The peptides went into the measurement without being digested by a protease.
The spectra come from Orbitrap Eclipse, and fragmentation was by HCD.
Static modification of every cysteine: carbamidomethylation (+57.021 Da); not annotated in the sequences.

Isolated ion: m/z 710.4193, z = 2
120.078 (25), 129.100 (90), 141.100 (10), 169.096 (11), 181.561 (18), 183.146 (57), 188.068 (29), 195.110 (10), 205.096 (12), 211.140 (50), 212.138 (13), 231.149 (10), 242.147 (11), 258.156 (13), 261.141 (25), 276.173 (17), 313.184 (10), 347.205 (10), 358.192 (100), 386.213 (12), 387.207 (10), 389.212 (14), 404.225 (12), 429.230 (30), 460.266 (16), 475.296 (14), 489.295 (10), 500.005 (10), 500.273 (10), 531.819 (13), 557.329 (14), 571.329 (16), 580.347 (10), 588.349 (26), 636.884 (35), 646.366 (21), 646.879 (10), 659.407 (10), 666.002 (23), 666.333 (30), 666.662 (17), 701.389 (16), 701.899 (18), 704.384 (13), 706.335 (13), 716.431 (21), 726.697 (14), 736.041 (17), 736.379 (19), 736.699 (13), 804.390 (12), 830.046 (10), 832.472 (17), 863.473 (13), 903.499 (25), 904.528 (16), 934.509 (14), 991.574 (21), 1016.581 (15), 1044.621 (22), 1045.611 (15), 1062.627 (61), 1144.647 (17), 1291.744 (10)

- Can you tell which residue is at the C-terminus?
  It is glutamate (E).

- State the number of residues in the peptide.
  The peptide has 12 residues.

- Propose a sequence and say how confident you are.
  * KFQLAKFKAPLE - 99%

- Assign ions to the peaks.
  261.141  y2+
358.192  y3+
429.230  y4+
557.329  y5+
704.384  y6+
832.472  y7+
1144.647  y10+
1291.744  y11+
646.366  y11++
276.173  b2+
404.225  b3+
588.349  b5+
716.431  b6+
1062.627  b9+
531.819  b9++
580.347  b10++
636.884  b11++
258.156  b2-H2O+
386.213  b3-H2O+
387.207  b3-NH3+
500.273  b4-NH3+
571.329  b5-NH3+
1044.621  b9-H2O+
1045.611  b9-NH3+
701.899  precursor-NH3++
313.184  int(QLA)
347.205  int(AKF)
389.212  int(FQL)
475.296  int(AKFK)
120.078  F immonium

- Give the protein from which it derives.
  Secretoglobin family 1D member 1 (SCGB1D1, O95968), residues 43 to 54.

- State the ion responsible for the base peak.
  The signal at m/z 358.192 is annotated y3+: the last 3 residues (PLE), charge 1+.

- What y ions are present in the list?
  y2, y3, y4, y5, y6, y7, y10 and y11.